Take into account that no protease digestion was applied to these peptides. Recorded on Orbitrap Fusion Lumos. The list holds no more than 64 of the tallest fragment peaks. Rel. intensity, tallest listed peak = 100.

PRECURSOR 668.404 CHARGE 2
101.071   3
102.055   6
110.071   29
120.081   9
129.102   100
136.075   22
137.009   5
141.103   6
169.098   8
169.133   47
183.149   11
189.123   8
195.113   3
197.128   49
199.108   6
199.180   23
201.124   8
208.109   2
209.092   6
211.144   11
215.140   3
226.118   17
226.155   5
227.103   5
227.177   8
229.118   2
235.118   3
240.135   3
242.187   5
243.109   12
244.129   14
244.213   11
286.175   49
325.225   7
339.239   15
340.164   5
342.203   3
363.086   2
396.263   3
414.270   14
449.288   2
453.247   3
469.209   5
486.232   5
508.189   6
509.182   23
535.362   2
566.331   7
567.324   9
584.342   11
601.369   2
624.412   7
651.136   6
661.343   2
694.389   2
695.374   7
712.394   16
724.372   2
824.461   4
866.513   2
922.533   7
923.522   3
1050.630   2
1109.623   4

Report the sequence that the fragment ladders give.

Given a precursor m/z of 668.404 and a charge of 2+, the neutral mass equals 1334.793 Da.

y ions in order from the C-terminus, measured from water plus a proton (19.018):
y2 189.123: +170.105 = a gap that may be A + V, or G + L/I (this step gives no order)
y3 286.175: +97.052 = P
y4 414.270: +128.095 = K
y6 624.412: +210.142 = a gap that may be L/I + P (this step gives no order)
y8 866.513: +242.101 = a gap that may be N + Q (this step gives no order)
y10 1109.623: +243.110 = a gap that may be D + K, or G + W (this step gives no order)
Between the last y ion and the whole peptide (MH+): 226.18 = a mass that would fit L/I + L/I

Stepping through the b ions from the N-terminus, beginning from a proton (1.007):
b2 227.177: +226.170 = a mass that would fit L/I + L/I
b3 342.203: +115.026 = D
b5 584.342: +242.139 = a gap that may be E + L/I, or K + N (this step gives no order)
b6 712.394: +128.052 = Q
b8 922.533: +210.139 = a gap that may be L/I + P (this step gives no order)
b9 1050.630: +128.097 = K
Difference between MH+ less water and the last b ion: 267.16 = residues not identified by this step

The complement of y 866.513 lies 128.09 from b 342.203: K
The complement of y 866.513 lies 114.05 from b 584.342: N

Reading, N- to C-terminus: <226.170>DKNQ<210.139>KP<170.105> (unresolved stretches are given as masses).

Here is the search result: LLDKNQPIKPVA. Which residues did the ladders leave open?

The gap of 226.170 is LL, calculated 226.168.
The gap of 210.139 is PI, calculated 210.137.
The gap of 170.105 is VA, calculated 170.106.
Peptide mass: 1334.792 Da (calculated).

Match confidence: 0.99
Marked peaks:
286.18: y3
199.18: a2
712.39: b6
339.24: PIK internal
414.27: y4
584.34: b5
567.32: b5-NH3
189.12: y2
227.18: b2
325.23: KPV internal
566.33: b5-H2O
624.41: y6
695.37: b6-NH3
922.53: b8
340.16: NQP internal
486.23: DKNQ internal
1109.62: y10
101.07: imm. Q
342.20: b3
396.26: y4-H2O
453.25: NQPI internal
866.51: y8
694.39: b6-H2O
535.36: PIKPV internal
1050.63: b9